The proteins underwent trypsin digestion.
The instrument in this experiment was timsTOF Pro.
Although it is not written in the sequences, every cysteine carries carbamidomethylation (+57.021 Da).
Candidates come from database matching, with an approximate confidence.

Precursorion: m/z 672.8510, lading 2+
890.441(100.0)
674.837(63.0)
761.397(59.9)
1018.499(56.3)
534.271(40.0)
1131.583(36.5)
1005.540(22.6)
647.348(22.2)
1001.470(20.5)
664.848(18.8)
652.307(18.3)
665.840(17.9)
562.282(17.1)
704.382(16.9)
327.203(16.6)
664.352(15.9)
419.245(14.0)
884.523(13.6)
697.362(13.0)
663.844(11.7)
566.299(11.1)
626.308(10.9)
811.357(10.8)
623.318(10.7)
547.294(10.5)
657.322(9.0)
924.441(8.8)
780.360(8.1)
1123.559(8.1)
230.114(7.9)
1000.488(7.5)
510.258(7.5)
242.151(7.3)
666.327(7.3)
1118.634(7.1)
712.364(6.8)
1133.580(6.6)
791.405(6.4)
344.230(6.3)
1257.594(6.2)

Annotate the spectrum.
y7+ = 890.441; y6+ = 761.397; y8+ = 1018.499; y4+ = 534.271; y9+ = 1131.583; y8-NH3+ = 1001.470; prec-H2O++ M+2 = 664.848; b3+ = 327.203; prec-H2O++ M+1 = 664.352; y3+ = 419.245; prec-H2O++ = 663.844; y9++ = 566.299; y10++ = 623.318; y8-H2O+ = 1000.488; int. LQ = 242.151

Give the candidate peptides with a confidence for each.
1. VNLQENIDMIR [99%]

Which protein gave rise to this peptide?
C2 domain-containing protein (EDS130_LOCUS13234, A0A814EFP3, Adineta ricciae), residues 248 to 258; it is shared, with other genes numbering 7.